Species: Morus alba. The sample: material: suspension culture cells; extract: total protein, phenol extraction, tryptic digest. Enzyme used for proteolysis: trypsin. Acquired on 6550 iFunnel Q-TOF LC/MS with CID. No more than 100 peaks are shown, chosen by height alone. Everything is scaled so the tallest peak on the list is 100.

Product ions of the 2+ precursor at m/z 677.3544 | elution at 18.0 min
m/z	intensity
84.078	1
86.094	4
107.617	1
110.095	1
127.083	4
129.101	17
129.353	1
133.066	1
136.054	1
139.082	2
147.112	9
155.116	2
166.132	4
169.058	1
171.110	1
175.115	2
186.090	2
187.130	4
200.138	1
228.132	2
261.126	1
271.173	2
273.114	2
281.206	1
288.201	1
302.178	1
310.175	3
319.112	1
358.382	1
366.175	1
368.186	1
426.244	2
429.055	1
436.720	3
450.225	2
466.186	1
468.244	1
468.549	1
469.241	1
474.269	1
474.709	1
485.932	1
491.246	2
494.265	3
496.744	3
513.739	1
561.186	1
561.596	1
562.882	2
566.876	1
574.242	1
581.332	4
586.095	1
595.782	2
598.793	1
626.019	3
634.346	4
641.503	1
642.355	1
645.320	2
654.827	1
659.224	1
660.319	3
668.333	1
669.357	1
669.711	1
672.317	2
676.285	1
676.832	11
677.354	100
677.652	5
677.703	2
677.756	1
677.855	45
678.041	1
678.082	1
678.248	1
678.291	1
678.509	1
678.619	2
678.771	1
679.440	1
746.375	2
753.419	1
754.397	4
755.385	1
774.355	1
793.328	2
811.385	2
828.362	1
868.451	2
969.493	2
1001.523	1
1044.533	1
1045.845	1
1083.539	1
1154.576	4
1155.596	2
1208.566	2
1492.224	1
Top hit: AKANSEATLGTYK
Confidence: firm
Modified residues: none
Chemical formula: C58H96N16O21
Bonds covered: 8 of 12
Protein: Fructose-bisphosphate aldolase (L484_013807, W9R450)
Residues: 326-338
Order taken from the database: A1-K2, S5-E6, A7-T8, G10-T11
Peak annotations: 147.112 (y1), 310.175 (y2), 468.244 (y4), 581.332 (y5), 753.419 (y7), 969.493 (y9), 1083.539 (y10), 1154.576 (y11), 200.138 (b2), 271.173 (b3), 1044.533 (b11), 129.101 (y1-H2O), 368.186 (b4-NH3), 868.451 (b9-H2O), 595.782 (b12-NH3(2+)), 677.354 (parent(2+)), 86.094 (Imm-L/I)